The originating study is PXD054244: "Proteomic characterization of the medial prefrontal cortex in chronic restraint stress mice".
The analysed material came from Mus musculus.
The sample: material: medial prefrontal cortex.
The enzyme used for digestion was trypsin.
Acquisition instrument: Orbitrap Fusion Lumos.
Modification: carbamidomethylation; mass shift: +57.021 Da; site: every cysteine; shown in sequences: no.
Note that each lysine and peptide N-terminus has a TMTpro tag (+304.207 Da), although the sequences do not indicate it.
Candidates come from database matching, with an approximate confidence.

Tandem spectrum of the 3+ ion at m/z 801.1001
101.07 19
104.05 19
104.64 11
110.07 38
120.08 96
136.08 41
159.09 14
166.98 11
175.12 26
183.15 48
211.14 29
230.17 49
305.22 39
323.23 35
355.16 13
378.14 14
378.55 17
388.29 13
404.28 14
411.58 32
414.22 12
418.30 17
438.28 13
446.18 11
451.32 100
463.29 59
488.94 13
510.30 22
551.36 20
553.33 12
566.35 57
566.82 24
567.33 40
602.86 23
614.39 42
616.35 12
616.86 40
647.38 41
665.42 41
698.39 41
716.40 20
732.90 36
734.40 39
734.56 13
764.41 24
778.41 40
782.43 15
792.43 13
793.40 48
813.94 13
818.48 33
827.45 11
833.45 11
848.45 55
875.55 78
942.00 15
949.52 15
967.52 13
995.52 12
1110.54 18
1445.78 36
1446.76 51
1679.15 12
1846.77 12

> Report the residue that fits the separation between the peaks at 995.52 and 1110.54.
The gap is 115.02, which matches aspartate (D), residue mass 115.03.

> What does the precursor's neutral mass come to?
Multiplying (m/z − 1.00728) by 3 gives a neutral mass of 2400.278 Da.

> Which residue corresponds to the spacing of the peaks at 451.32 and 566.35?
The step is 115.03; aspartate (D) has residue mass 115.03 and matches it.

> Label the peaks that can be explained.
y1 = 451.32, y2 = 566.35, y3 = 665.42, y5 = 875.55, y5^2 = 438.28, b2 = 463.29, b4 = 647.38, b5 = 734.40, b7 = 848.45, b8 = 995.52, b9 = 1110.54, b5-H2O = 716.40, a8 = 967.52, int(FDD) = 378.14, immonium F = 120.08, tag ion = 305.22

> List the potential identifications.
1. GTPSSGGFDDSTLPLVDK (99%)